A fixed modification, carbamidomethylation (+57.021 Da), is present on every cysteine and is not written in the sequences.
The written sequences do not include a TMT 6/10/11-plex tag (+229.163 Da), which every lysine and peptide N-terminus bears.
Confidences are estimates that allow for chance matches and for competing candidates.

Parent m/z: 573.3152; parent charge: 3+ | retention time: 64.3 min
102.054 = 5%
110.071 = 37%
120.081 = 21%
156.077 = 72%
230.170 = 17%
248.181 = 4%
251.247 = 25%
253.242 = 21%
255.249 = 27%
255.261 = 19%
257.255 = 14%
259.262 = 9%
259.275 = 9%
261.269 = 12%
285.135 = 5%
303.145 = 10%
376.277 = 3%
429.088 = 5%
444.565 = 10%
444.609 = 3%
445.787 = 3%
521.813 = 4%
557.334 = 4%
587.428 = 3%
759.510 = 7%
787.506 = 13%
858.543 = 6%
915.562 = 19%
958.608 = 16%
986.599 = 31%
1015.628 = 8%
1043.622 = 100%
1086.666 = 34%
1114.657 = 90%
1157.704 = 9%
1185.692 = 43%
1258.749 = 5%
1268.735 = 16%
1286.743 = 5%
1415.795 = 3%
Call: KAEAGAGAATEFH
Confidence: 99%
Elemental formula: C70[13C]8H122N18[15N]2O23 | Calculated mass: 1716.9201 Da | Mass error: +2.1 ppm | Bond coverage: 11 of 12 | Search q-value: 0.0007 | Species: Cyprinodon variegatus | Neutral mass: 1716.924 Da | Cleavage: one end was not made by the enzyme | Residues whose order the peaks leave open: A2-E3
Fragment assignments: 102.05 = Imm-E; 110.07 = Imm-H; 120.08 = Imm-F; 156.08 = y(1); 230.17 = intact tag; 285.14 = y(2)-H2O; 303.15 = y(2); 587.43 = b(1); 759.51 = a(3); 787.51 = b(3); 858.54 = b(4); 915.56 = b(5); 958.61 = a(6); 986.60 = b(6); 1015.63 = a(7); 1043.62 = b(7); 1086.67 = a(8); 1114.66 = b(8); 1157.70 = a(9); 1185.69 = b(9); 1258.75 = a(10); 1268.74 = b(10)-H2O; 1286.74 = b(10); 1415.80 = b(11)

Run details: Source species: Cyprinodon variegatus. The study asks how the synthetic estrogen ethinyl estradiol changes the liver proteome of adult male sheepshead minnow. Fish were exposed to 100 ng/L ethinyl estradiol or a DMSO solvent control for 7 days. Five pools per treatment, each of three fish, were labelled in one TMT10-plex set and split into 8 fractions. Digestion of the proteins employed trypsin. Data acquired on LTQ Orbitrap Elite.